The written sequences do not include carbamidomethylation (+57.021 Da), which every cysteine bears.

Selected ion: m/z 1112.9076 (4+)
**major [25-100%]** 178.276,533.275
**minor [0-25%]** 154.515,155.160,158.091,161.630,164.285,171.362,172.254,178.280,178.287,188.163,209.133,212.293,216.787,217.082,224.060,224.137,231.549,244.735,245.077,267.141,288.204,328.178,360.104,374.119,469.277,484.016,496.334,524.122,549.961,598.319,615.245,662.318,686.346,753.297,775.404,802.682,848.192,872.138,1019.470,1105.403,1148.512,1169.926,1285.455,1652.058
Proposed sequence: NAKKEDSDEEEDDDSEEDEEDDEDEDEDEDEIEPAAM(ox)K (prob. 0.90)
Chemical formula: C171H254N42O95S | Error: -1.0 ppm | Explained intensity: 43% | Neutral mass: 4447.601 Da
Assigned peaks:
533.275,y5
267.141,y5++
662.318,y6
775.404,y7
1019.470,y9
1148.512,y10
1652.058,y28++
686.346,b6
753.297,b13++
1105.403,b19++
1169.926,b20++
469.277,y5-CH4SO
598.319,y6-CH4SO
158.091,a2
360.104,internal-EDD
374.119,internal-DEE

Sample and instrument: The peptides come from proteins digested with trypsin. Mass spectrometer: Orbitrap Fusion Lumos.